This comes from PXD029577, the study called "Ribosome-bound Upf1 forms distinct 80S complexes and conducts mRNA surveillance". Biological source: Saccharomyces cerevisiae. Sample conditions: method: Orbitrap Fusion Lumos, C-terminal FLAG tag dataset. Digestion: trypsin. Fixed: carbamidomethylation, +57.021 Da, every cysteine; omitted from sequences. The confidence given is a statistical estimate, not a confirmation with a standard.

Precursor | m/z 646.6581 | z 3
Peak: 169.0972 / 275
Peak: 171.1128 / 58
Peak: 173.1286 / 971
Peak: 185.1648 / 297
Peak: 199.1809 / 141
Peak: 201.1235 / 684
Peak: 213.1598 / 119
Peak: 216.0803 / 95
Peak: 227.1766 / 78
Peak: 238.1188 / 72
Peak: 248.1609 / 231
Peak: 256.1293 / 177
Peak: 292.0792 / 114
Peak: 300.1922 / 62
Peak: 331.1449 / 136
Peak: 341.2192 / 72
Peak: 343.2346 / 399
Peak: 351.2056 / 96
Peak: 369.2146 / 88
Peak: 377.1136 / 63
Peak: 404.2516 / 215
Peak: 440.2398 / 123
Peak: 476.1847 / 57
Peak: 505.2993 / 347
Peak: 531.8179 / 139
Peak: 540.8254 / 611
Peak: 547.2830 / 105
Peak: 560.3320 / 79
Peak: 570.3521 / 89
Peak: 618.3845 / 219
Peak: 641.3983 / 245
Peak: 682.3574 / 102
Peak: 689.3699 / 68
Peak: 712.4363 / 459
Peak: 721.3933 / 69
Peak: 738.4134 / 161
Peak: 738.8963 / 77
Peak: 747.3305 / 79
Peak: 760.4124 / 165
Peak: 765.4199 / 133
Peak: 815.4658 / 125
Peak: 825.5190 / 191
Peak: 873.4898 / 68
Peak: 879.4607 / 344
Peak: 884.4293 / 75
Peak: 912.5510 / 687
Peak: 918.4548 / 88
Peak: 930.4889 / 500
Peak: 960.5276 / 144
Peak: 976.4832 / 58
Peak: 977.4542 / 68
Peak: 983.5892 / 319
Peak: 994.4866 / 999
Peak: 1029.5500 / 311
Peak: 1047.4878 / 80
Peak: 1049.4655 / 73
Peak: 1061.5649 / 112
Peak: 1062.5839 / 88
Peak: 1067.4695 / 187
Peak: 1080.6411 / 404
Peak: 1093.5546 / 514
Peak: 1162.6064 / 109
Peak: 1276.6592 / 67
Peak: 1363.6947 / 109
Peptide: AVCMLSNTTSIAEAWKR, probability 0.90
Monoisotopic mass: 1936.9499 Da
Mass error: +1.3 ppm
Explained intensity: 10%
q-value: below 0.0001
Measured neutral mass: 1936.952 Da
Stretches of unproven order: A1-V2, A14-R17
Fragment matches:
560.3320: y4
689.3699: y5 +E
760.4124: y6 +A
873.4898: y7 +I
960.5276: y8 +S
1061.5649: y9 +T
1162.6064: y10 +T
1276.6592: y11 +N
1363.6947: y12 +S
682.3574: y12++
738.8963: y13++ +L
884.4293: y15++ +CM
171.1128: b2 +AV
331.1449: b3 +C